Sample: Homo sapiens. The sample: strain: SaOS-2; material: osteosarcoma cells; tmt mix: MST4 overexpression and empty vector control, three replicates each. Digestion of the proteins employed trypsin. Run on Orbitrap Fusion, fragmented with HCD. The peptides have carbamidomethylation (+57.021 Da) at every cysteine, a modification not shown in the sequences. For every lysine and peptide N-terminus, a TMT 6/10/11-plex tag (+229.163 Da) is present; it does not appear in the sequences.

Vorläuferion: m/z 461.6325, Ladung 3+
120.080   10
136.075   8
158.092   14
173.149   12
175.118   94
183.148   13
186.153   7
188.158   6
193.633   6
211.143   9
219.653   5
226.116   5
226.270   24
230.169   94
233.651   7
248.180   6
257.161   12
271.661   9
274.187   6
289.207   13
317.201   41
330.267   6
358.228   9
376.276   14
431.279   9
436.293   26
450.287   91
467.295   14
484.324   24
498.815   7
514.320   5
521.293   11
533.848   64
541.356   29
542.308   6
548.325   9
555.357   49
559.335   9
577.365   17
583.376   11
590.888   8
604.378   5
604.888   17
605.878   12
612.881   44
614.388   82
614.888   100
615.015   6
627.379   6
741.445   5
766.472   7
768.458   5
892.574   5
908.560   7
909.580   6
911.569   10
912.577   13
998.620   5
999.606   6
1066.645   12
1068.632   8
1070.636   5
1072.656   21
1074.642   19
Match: SPQKPIVR, 98%
Theoretical neutral mass: 1381.8811 Da
Mass error: -3.9 ppm
Backbone bonds with an ion: 6 of 7
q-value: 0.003
Organism: Homo sapiens
Order not shown by the fragments: P2-Q3
Fragment matches: [(175.118, "y1"), (230.169, "whole tag"), (450.287, "b4^2"), (533.848, "y7^2"), (555.357, "b6^2"), (317.201, "b1"), (484.324, "y4"), (604.888, "b7^2"), (158.092, "y1-NH3"), (467.295, "y4-NH3"), (289.207, "a1"), (257.161, "y2-NH3"), (583.376, "int PQK"), (498.815, "b5^2"), (274.187, "y2"), (542.308, "b3"), (514.320, "a3"), (892.574, "int PQKPIV")]